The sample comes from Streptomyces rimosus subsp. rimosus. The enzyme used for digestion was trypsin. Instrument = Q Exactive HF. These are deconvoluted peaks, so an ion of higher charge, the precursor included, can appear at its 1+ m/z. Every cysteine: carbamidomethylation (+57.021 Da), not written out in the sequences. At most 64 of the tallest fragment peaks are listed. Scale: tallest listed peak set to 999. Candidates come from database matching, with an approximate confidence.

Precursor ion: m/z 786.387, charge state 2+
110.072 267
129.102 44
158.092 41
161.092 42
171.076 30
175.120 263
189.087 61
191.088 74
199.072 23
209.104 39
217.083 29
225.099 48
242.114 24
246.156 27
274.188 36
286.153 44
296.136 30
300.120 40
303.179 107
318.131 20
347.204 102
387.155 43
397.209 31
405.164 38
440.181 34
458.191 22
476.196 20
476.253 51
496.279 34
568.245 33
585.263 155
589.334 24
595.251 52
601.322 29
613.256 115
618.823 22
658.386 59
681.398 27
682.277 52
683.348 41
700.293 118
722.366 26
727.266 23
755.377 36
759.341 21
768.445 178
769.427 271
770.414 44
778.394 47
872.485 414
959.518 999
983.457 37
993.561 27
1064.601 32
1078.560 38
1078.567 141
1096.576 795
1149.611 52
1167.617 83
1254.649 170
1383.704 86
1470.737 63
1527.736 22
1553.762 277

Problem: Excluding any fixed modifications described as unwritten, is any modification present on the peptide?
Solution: No modification to report.

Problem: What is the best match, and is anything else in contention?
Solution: TSESAHSSPVIETAR
Conf.: 0.98

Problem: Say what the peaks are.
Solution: y9 (959.518); y10 (1096.576); y8 (872.485); imm H (110.072); y1 (175.120); y12 (1254.649); a6 (585.263); y10-H2O (1078.567); b7 (700.293); b6 (613.256); y3 (347.204); y13 (1383.704); y11 (1167.617); y14 (1470.737); b2 (189.087); b6-H2O (595.251); y11-H2O (1149.611); b7-H2O (682.277); y4 (476.253); int HS (225.099); b4-H2O (387.155); a2 (161.092); y1-NH3 (158.092); y13-H2O++ (683.348); b3-H2O (300.120); int AH (209.104); b4 (405.164); b10 (983.457); b2-H2O (171.076); int SAH (296.136); int SE (217.083); y2 (246.156); y5 (589.334); int SE-H2O (199.072); y12-H2O++ (618.823); b5-H2O (458.191); b5 (476.196); b3 (318.131)

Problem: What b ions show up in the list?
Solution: b2, b3, b4, b5, b6, b7 and b10.

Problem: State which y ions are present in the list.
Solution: y1, y2, y3, y4, y5, y8, y9, y10, y11, y12, y13 and y14.